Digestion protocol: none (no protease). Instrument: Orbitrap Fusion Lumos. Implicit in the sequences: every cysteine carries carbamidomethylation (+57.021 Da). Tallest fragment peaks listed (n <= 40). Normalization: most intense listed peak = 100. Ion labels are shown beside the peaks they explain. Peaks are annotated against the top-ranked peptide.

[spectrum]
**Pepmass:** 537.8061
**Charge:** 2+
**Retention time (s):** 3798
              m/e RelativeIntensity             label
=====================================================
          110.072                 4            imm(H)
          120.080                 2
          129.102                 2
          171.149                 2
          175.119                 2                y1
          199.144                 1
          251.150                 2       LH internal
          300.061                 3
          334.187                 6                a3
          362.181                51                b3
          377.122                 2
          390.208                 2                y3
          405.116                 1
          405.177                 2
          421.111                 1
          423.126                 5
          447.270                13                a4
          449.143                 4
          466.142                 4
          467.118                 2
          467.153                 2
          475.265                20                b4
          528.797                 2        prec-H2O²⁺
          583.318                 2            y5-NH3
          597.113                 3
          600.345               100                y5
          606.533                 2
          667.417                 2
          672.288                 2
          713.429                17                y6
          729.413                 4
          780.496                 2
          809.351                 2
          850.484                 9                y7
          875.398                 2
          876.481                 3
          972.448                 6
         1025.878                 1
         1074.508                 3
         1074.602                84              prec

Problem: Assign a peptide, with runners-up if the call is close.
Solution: [-17.0265]-QLHLPLSQR, almost certain

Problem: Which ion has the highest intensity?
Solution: Ion y5 is the peak at m/z 600.345: the last 5 residues (PLSQR), charge 1+.

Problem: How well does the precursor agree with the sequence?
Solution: The deviation from the calculated m/z of 537.8064 is -0.5 ppm.

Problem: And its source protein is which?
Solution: Probable ATP-dependent RNA helicase DDX60-like (DDX60L, Q5H9U9), residues 304 to 312.